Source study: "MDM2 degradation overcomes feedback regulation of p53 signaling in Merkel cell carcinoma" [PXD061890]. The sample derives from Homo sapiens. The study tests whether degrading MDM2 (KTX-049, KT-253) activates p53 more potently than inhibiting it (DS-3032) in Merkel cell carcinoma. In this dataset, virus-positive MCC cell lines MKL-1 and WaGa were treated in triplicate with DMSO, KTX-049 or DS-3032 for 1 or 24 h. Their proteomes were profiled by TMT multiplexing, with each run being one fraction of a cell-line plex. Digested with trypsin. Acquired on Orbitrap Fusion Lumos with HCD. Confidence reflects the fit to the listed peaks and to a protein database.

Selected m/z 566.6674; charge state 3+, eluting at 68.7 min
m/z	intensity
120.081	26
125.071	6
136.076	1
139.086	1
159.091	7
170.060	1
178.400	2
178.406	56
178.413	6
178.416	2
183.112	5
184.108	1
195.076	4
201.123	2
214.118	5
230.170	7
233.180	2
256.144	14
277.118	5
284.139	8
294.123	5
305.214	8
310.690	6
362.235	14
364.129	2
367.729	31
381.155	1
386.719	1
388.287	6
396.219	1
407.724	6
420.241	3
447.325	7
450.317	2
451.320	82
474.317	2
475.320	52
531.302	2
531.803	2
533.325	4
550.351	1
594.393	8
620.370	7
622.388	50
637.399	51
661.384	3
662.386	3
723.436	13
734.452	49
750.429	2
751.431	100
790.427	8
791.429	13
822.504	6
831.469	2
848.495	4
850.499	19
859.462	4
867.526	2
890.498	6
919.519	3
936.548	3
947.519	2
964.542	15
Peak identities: Imm-F 120.08; Imm-W 159.09; int VN 214.12; int PW-CO 256.14; int FE 277.12; int PW 284.14; whole tag 305.21; y2-NH3^2+ 310.69; b1 362.24; y3^2+ 367.73; a2 447.33; y1 451.32; b2 475.32; a3 594.39; y2-NH3 620.37; b3 622.39; y2 637.40; a4 723.44; y3 734.45; b4 751.43; a5 822.50; y4-NH3 831.47; y4 848.50; b5 850.50; a6 936.55; b6-NH3 947.52; b6 964.54
ID: [+304.2071]-GLFEVNPWK[+304.2071]
Reliability: 0.99
Alternatives: none close
Chemical formula: C69[13C]14H126N14[15N]4O19
Explained intensity: 77%
Backbone bonds with an ion: 8 of 8
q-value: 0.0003
Source protein: Adipocyte plasma membrane-associated protein (APMAP, Q9HDC9)
Organism: Homo sapiens
Neutral mass: 1696.980 Da
Residues the ladder does not order: none